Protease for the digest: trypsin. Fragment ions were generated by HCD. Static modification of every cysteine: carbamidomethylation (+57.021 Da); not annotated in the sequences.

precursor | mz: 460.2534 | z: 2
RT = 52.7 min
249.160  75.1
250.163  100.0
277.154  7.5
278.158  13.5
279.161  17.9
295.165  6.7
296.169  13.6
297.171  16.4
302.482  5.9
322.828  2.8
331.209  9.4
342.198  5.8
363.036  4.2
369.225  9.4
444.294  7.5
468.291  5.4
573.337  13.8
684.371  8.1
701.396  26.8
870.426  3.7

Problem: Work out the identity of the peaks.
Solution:
- y3 +GVR, 331.209
- y4 +L, 444.294
- y5 +E, 573.337
- y6 +Q, 701.396
- y6-NH3, 684.371
- y6-H2O^2, 342.198

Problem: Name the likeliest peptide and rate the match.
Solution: AFQELGVR - confident

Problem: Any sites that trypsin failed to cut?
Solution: None were missed.

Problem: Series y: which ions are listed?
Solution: y3, y4, y5 and y6.